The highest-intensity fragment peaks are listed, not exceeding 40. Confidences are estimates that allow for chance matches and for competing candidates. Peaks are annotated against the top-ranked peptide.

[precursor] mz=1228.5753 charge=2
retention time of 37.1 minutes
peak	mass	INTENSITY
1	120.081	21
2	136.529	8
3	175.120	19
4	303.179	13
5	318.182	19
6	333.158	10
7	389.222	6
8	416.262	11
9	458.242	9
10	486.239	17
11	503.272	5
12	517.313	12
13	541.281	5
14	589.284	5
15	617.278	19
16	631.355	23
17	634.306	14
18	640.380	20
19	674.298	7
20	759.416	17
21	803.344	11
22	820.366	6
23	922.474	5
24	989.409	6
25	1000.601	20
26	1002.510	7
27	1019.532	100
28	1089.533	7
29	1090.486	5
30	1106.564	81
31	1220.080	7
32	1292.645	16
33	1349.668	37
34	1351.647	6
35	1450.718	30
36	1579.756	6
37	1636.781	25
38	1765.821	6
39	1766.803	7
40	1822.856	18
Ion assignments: 175.120 y1 +R, 303.179 y2 +Q, 416.262 y3 +L, 517.313 y4 +T, 631.355 y5 +N, 759.416 y6 +Q, 922.474 y7 +Y, 1019.532 y8 +P, 1106.564 y9 +S, 1292.645 y10 +W, 1349.668 y11 +G, 1450.718 y12 +T, 1579.756 y13 +E, 1636.781 y14 +G, 1765.821 y15 +E, 1822.856 y16 +G, 318.182 b3 +GLF, 389.222 b4 +A, 634.306 b6 +NM, 820.366 b8 +GE, 1002.510 y8-NH3, 1089.533 y9-NH3, 486.239 b5-NH3, 617.278 b6-NH3, 674.298 b7-NH3, 803.344 b8-NH3, 989.409 b10-NH3, 333.158 internal-FAN, 120.081 imm F
Best hit: GLFANMGEGETGWSPYQNTLQR, 99%
Modifications: none; Chemical formula: C107H158N30O35S; Monoisotopic mass: 2455.1227 Da; Share of listed intensity explained: 85%; Bond coverage: 18 of 21; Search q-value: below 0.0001; Protein: Nucleic acid-binding protein, putative (DVU_2141, Q72A56); Protein positions: 291-312; Protein's organism: Nitratidesulfovibrio vulgaris

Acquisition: Species listed for the study: Nitratidesulfovibrio vulgaris str. Hildenborough and Methanococcus maripaludis S2. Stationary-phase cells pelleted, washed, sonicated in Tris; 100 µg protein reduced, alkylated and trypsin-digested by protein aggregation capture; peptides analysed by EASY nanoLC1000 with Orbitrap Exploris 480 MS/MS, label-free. Sample details: material: whole cells; medium: CCMA medium, anaerobic, 37 °C; time: stationary phase. Proteolytic enzyme: trypsin. The mass spectrometer used was Orbitrap Exploris 480, with HCD as the fragmentation method.